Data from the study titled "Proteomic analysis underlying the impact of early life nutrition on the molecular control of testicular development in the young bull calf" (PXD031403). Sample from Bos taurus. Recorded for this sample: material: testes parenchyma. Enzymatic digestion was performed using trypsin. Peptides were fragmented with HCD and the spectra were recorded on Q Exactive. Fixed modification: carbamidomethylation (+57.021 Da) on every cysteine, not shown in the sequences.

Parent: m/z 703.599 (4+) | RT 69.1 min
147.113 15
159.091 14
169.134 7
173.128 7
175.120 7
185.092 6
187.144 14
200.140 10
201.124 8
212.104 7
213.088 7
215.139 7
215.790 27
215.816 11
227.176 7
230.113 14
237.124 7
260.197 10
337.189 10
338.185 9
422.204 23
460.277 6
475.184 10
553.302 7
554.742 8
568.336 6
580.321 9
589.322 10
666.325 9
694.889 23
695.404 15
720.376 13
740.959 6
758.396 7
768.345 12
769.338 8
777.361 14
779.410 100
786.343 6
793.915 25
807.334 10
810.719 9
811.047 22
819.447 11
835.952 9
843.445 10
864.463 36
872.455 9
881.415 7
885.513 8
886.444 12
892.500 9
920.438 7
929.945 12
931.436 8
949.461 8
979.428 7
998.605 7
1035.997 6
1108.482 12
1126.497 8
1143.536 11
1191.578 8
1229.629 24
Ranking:
1) ENYEHLPNEVASAKPSDVELEAELK [0.90]
Modifications: none
Share of listed intensity explained: 23%
Cleavages seen: 9 of 24
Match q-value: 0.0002
From protein: Deoxynucleoside triphosphate triphosphohydrolase SAMHD1 (SAMHD1, Q0VCA5)
Matched peaks:
147.113 15 y1
159.091 14 ?
169.134 7 ?
173.128 7 ?
175.120 7 ?
185.092 6 ?
187.144 14 ?
200.140 10 ?
201.124 8 ?
212.104 7 internal-ASA-H2O
213.088 7 ?
215.139 7 ?
215.790 27 ?
215.816 11 ?
227.176 7 ?
230.113 14 internal-ASA
237.124 7 ?
260.197 10 y2
337.189 10 ?
338.185 9 ?
422.204 23 ?
460.277 6 y4
475.184 10 ?
553.302 7 ?
554.742 8 b9-H2O^2
568.336 6 ?
580.321 9 ?
589.322 10 y5
666.325 9 ?
694.889 23 ?
695.404 15 ?
720.376 13 ?
740.959 6 ?
758.396 7 y14^2
768.345 12 b6-H2O
769.338 8 ?
777.361 14 ?
779.410 100 ?
786.343 6 b6
793.915 25 y15^2
807.334 10 ?
810.719 9 ?
811.047 22 ?
819.447 11 ?
835.952 9 ?
843.445 10 y16^2
864.463 36 ?
872.455 9 ?
881.415 7 ?
885.513 8 ?
886.444 12 ?
892.500 9 ?
920.438 7 ?
929.945 12 ?
931.436 8 ?
949.461 8 ?
979.428 7 b8-H2O
998.605 7 ?
1035.997 6 ?
1108.482 12 b9-H2O
1126.497 8 b9
1143.536 11 ?
1191.578 8 ?
1229.629 24 y11